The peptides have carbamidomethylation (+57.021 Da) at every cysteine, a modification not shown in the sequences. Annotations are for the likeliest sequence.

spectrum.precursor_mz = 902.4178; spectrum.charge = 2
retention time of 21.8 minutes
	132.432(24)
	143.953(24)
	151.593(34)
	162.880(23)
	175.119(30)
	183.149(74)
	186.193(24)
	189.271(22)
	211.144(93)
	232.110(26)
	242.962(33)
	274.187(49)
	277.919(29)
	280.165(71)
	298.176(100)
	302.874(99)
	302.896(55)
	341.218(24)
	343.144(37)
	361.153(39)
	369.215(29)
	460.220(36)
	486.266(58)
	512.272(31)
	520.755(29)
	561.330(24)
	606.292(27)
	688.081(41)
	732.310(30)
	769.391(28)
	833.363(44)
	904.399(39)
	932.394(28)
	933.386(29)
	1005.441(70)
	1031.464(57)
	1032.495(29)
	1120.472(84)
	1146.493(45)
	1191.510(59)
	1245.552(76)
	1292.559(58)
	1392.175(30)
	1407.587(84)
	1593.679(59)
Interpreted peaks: 175.119 = y1, 732.310 = y5, 833.363 = y6, 904.399 = y7, 1005.441 = y8, 1120.472 = y9, 1191.510 = y10, 1292.559 = y11, 1407.587 = y12, 1593.679 = y14, 211.144 = b2, 298.176 = b3, 512.272 = b5, 280.165 = b3-18, 183.149 = a2
Putative IDs: {"[+26.0157]-IASVDTADTATYYCAR": 0.85, "another sequence or form": 0.15}
Precursor mass error: +3.6 ppm; Intensity explained: 45%; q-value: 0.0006; Neutral mass: 1802.821 Da; Order taken from the database: I1-A2, Y12-A15

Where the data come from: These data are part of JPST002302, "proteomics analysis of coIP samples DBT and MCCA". The specimen is from Mus musculus. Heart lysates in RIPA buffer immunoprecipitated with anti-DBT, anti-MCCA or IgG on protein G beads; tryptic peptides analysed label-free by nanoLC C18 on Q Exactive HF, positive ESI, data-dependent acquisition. Digestion was done with trypsin. The peptide ions were fragmented by HCD.